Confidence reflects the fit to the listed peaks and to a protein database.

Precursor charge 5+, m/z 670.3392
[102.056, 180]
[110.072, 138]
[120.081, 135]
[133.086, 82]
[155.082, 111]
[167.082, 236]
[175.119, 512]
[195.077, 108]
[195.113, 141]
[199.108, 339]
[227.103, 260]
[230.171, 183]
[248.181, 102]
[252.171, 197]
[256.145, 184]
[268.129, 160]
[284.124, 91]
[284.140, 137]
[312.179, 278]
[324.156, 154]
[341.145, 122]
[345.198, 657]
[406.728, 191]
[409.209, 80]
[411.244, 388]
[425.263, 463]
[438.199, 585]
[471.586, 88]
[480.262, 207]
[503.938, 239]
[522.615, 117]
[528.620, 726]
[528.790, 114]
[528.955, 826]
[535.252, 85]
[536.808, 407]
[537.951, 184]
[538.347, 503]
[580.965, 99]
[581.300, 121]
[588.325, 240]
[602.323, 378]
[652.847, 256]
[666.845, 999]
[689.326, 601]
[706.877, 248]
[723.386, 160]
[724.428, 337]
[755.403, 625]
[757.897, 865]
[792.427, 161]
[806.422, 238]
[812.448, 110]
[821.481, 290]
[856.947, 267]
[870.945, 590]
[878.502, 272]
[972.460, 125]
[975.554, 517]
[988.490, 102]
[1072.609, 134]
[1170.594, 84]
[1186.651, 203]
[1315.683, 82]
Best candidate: (tmt)-DPVRDFPFELS(ph)PEPPEGGPPGPWILHR
Conf.: 0.99
Modified residues: a TMT 6/10/11-plex tag on the N-terminus and phosphorylation on S11 | Elemental formula: C150[13C]4H225N37[15N]O44P | Explained intensity: 73% | Bond coverage: 20 of 26 | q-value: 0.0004 | Protein match: N-terminal kinase-like protein (Scyl1, Q9EQC5)
Fragment annotation:
[102.056, 180] = imm(E)
[110.072, 138] = imm(H)
[120.081, 135] = imm(F)
[133.086, 82] = n/a
[155.082, 111] = internal-GP
[167.082, 236] = n/a
[175.119, 512] = y1
[195.077, 108] = n/a
[195.113, 141] = internal-PP
[199.108, 339] = internal-PE-CO
[227.103, 260] = internal-PE
[230.171, 183] = intact tag
[248.181, 102] = n/a
[252.171, 197] = n/a
[256.145, 184] = internal-PW-CO
[268.129, 160] = n/a
[284.124, 91] = internal-PEG
[284.140, 137] = internal-PW
[312.179, 278] = y2
[324.156, 154] = internal-PEP
[341.145, 122] = internal-PEGG
[345.198, 657] = b1
[406.728, 191] = b5^2+
[409.209, 80] = n/a
[411.244, 388] = y6^2+
[425.263, 463] = y3
[438.199, 585] = internal-PPEGG
[471.586, 88] = y13^3+
[480.262, 207] = b6^2+
[503.938, 239] = y14^3+
[522.615, 117] = n/a
[528.620, 726] = n/a
[528.790, 114] = b7^2+
[528.955, 826] = n/a
[535.252, 85] = internal-PPEGGP
[536.808, 407] = y9^2+
[537.951, 184] = n/a
[538.347, 503] = y4
[580.965, 99] = n/a
[581.300, 121] = n/a
[588.325, 240] = n/a
[602.323, 378] = b8^2+
[652.847, 256] = n/a
[666.845, 999] = b9^2+
[689.326, 601] = n/a
[706.877, 248] = y13^2+
[723.386, 160] = b10^2+
[724.428, 337] = y5
[755.403, 625] = y14^2+
[757.897, 865] = b11-H3PO4^2+
[792.427, 161] = n/a
[806.422, 238] = b12-H3PO4^2+
[812.448, 110] = b5
[821.481, 290] = y6
[856.947, 267] = n/a
[870.945, 590] = b13-H3PO4^2+
[878.502, 272] = y7
[972.460, 125] = n/a
[975.554, 517] = y8
[988.490, 102] = n/a
[1072.609, 134] = y9
[1170.594, 84] = n/a
[1186.651, 203] = y11
[1315.683, 82] = y12

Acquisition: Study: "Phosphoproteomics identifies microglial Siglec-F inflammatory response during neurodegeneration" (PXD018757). The sample was obtained from Mus musculus. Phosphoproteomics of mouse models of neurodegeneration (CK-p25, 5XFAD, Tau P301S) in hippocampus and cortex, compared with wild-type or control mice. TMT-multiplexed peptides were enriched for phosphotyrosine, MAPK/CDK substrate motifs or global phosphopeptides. Enzyme used for proteolysis: trypsin. Fragmentation | HCD.